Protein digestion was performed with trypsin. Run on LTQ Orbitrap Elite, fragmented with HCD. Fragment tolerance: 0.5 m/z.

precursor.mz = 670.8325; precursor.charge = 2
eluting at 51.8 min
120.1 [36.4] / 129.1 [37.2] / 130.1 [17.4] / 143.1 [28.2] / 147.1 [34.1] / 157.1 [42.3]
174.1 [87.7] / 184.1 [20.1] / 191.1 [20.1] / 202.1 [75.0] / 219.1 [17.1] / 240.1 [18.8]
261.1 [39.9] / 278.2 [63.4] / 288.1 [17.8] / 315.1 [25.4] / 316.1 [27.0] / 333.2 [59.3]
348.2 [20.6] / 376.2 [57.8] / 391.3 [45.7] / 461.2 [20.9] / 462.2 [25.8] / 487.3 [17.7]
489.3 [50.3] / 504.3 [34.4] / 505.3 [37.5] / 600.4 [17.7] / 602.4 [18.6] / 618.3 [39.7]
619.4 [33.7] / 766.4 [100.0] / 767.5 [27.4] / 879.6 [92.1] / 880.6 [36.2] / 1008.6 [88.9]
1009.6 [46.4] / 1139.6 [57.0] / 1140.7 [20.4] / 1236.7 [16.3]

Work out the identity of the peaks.
y1+ at 147.1, y2+ at 278.2, y3+ at 391.3, y4+ at 504.3, y6+ at 766.4, y7+ at 879.6, y8+ at 1008.6, y9+ at 1139.6, b2+ at 202.1, b3+ at 333.2, b4+ at 462.2, y1-H2O+ at 129.1, y2-NH3+ at 261.1, y4-NH3+ at 487.3, y5-NH3+ at 602.4, b2-H2O+ at 184.1, b3-H2O+ at 315.1, b3-NH3+ at 316.1, a2+ at 174.1, immonium F at 120.1, y6+ iso1 at 767.5, y7+ iso1 at 880.6, y8+ iso1 at 1009.6, y9+ iso1 at 1140.7

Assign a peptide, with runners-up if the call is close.
NSMEIFDIIMK
Reliability: confident